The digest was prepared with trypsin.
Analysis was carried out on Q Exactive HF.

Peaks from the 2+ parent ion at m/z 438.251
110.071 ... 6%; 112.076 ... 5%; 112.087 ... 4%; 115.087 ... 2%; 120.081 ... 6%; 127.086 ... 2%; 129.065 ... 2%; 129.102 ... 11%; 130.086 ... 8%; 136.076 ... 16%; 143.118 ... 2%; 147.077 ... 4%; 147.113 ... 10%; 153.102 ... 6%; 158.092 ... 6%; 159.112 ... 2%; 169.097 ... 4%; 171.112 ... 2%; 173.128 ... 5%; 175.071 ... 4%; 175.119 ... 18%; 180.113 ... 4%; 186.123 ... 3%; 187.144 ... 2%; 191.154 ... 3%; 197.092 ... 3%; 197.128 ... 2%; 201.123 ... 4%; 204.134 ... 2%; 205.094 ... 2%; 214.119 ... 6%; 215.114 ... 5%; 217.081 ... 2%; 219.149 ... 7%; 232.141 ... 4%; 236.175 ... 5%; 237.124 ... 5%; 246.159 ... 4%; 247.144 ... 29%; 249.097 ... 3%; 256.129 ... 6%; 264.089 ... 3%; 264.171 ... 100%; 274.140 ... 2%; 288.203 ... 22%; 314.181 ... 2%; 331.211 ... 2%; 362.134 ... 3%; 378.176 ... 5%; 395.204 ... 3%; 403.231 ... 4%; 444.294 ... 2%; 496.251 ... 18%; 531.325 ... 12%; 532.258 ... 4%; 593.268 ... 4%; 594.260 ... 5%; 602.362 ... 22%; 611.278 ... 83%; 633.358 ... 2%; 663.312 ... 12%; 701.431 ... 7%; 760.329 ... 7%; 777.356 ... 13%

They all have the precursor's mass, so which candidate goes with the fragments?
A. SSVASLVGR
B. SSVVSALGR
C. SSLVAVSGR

Option: A; peptide: SSVASLVGR.

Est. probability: 99%
Marked peaks:
| m/z | ion |
|---|---|
| 175.12 | y1 |
| 232.14 | y2 |
| 331.21 | y3 |
| 444.29 | y4 |
| 531.33 | y5 |
| 602.36 | y6 |
| 701.43 | y7 |
| 175.07 | b2 |
| 274.14 | b3 |
| 158.09 | y1-NH3 |
| 215.11 | y2-NH3 |
| 314.18 | y3-NH3 |
| 256.13 | b3-H2O |
| 147.08 | a2 |
| 112.09 | imm(R-NH3) |